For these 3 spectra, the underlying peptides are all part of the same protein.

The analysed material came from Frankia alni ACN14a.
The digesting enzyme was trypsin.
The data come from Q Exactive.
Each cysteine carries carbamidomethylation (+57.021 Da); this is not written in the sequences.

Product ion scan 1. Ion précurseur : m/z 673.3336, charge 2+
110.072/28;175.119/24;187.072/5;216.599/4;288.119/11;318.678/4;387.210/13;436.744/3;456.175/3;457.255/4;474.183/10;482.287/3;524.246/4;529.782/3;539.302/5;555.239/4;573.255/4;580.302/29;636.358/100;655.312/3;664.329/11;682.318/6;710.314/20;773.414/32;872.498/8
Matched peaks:
- 175.119: y1 +R
- 482.287: y4 +HGL
- 539.302: y5 +G
- 636.358: y6 +P
- 318.678: y6++
- 773.414: y7 +H
- 387.210: y7++
- 872.498: y8 +V
- 436.744: y8++
- 529.782: y10++ +GE
- 580.302: y11++ +T
- 187.072: b2 +AD
- 288.119: b3 +T
- 474.183: b5 +GE
- 573.255: b6 +V
- 710.314: b7 +H
- 456.175: b5-H2O
- 555.239: b6-H2O
- 682.318: a7
- 664.329: precursor-H2O++
- 110.072: immonium H
Peptide: ADTGEVHPGHGLR [0.99]

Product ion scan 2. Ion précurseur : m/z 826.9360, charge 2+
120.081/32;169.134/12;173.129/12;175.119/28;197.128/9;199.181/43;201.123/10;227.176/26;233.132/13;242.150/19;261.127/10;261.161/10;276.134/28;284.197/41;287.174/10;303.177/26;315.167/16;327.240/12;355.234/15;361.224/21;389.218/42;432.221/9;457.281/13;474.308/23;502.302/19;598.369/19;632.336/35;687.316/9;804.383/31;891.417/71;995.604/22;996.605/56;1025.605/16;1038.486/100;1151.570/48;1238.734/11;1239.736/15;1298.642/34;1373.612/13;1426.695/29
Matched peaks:
- 175.119: y1 +R
- 303.177: y2 +Q
- 432.221: y3 +E
- 632.336: y5 +TV
- 804.383: y7 +GD
- 891.417: y8 +S
- 1038.486: y9 +F
- 1151.570: y10 +L
- 1298.642: y11 +F
- 1426.695: y13 +GA
- 227.176: b2 +IL
- 284.197: b3 +G
- 355.234: b4 +A
- 502.302: b5 +F
- 199.181: a2
- 327.240: a4
- 474.308: a5
- 173.129: TV-CO internal
- 201.123: TV internal
- 242.150: LGA internal
- 261.161: FL internal
- 276.134: GAF internal
- 389.218: LGAF internal
- 120.081: immonium F
Peptide: ILGAFLFSGDTVEQR [0.99]

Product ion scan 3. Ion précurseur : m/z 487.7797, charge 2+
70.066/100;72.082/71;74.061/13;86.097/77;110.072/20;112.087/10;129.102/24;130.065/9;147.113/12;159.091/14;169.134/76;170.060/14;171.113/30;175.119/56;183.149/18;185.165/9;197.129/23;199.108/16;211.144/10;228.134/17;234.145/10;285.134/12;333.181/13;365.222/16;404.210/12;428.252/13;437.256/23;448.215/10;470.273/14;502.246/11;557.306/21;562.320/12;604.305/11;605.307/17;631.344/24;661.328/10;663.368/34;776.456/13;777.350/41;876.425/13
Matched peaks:
- 147.113: y1 +K
- 234.145: y2 +S
- 562.320: y6
- 663.368: y7 +T
- 776.456: y8 +L
- 437.256: y9++ +P
- 199.108: b2 +TP
- 129.102: y1-H2O
- 428.252: y9-H2O++
- 74.061: a1
- 171.113: a2
- 70.066: immonium P
- 86.097: immonium L/I
Peptide: TPLTASGLSK [0.99]

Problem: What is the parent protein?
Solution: ABC transporter ATP-binding protein (FRAAL4544, Q0RH47).

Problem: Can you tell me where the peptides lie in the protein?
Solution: TPLTASGLSK (329-338), ADTGEVHPGHGLR (382-394), ILGAFLFSGDTVEQR (430-444).

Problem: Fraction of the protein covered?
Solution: Together they cover 38 out of 537 residues (7%).